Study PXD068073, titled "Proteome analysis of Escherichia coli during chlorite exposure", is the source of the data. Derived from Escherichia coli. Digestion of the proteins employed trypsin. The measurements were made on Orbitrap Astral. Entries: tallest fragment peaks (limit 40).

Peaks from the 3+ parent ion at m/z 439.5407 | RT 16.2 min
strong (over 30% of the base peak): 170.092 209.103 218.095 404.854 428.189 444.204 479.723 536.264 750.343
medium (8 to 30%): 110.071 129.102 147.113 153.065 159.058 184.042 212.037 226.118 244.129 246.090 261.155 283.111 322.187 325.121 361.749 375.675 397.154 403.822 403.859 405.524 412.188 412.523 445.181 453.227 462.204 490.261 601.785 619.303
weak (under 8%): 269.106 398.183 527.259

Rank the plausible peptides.
NMLAHMETQNK (confidence 0.99)

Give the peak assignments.
* 110.071 = immonium H
* 129.102 = y1-18
* 147.113 = y1
* 209.103 = AH internal
* 218.095 = a2
* 244.129 = y2-17
* 246.090 = b2
* 261.155 = y2
* 269.106 = HM internal
* 322.187 = LAH internal
* 375.675 = y6(2+)
* 444.204 = y7(2+)
* 453.227 = MLAH internal
* 479.723 = y8(2+)
* 490.261 = y4
* 527.259 = y9-18(2+)
* 536.264 = y9(2+)
* 601.785 = y10(2+)
* 619.303 = y5
* 750.343 = y6

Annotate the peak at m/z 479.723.
mz=479.723; ion=y8(2+); description=the last 8 residues (AHMETQNK), charge 2+

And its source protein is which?
Periplasmic chaperone Spy (spy, Q8XDZ4), residues 115 to 125.

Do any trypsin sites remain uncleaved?
No site was missed.